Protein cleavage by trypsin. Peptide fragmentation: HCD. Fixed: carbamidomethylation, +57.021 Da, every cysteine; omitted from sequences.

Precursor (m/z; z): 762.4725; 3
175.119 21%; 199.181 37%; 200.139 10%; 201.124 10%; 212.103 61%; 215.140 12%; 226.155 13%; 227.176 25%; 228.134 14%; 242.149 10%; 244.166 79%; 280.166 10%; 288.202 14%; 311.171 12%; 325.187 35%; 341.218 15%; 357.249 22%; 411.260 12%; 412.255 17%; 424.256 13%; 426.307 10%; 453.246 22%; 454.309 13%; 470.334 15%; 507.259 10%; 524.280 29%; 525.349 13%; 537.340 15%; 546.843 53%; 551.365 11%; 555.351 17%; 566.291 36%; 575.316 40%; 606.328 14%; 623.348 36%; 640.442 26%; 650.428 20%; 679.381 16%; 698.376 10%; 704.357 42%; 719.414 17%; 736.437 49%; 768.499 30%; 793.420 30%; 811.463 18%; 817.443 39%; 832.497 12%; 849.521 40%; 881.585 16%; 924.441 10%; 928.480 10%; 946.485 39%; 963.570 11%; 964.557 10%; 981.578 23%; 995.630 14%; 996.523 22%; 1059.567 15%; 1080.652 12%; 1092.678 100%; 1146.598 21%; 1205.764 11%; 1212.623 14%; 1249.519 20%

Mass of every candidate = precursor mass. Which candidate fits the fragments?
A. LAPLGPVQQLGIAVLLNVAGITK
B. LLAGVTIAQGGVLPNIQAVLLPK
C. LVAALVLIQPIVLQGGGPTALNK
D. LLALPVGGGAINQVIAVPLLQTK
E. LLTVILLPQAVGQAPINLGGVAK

Option B. The b and y ion matches total 0 for A, 15 for B, 0 for C, 2 for D and 1 for E.

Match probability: 99%
Fragment ions: [(199.181, "a2"), (200.139, "int NI-CO"), (201.124, "int VT"), (212.103, "int PN"), (215.140, "int TI"), (226.155, "y2-H2O"), (227.176, "b2"), (228.134, "int NI"), (242.149, "int IQ"), (244.166, "y2"), (325.187, "int LPN"), (341.218, "int LAGV"), (357.249, "y3"), (412.255, "int IQAV"), (424.256, "int VLPN"), (426.307, "a5"), (453.246, "int PNIQ"), (454.309, "b5"), (470.334, "y4"), (524.280, "int PNIQA"), (537.340, "b6-H2O"), (546.843, "y10++"), (555.351, "b6"), (623.348, "int PNIQAV"), (640.442, "y6"), (650.428, "b7-H2O"), (768.499, "y7"), (849.521, "b9-H2O"), (881.585, "y8"), (963.570, "b11-H2O"), (964.557, "b11-NH3"), (981.578, "b11"), (995.630, "y9"), (1080.652, "b12"), (1092.678, "y10"), (1205.764, "y11")]